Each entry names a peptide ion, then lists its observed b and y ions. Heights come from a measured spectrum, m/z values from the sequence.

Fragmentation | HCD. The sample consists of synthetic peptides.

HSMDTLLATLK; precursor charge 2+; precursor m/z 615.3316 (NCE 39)
147.113 100 y1
225.098 88 b2
260.197 58 y2
343.152 4 b6++
356.139 9 b3
361.245 39 y3
399.694 6 b7++
432.282 32 y4
471.166 23 b4
545.366 18 y5
572.213 38 b5
658.450 4 y6
685.297 97 b6
759.497 10 y7
798.381 47 b7
869.419 22 b8
874.524 8 y8
970.466 5 b9
1005.565 12 y9
1092.597 20 y10

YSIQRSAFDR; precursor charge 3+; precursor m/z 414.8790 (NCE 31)
175.119 24 y1
251.103 3 b2
290.146 2 y2
376.196 4 y6++
437.214 4 y3
440.225 14 y7++
496.767 40 y8++
508.251 3 y4
540.283 100 y9++
595.283 7 y5

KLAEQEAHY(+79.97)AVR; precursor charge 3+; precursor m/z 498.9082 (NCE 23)
175.119 7 y1
242.186 4 b2
363.160 9 y5++
398.679 15 y6++
454.235 5 b8++
463.200 2 y7++
527.229 5 y8++
575.750 1 b9++
588.254 7 y4
591.751 8 y9++
627.269 100 y10++
660.803 2 b11++
683.811 99 y11++
699.367 6 b6
725.313 5 y5
770.404 2 b7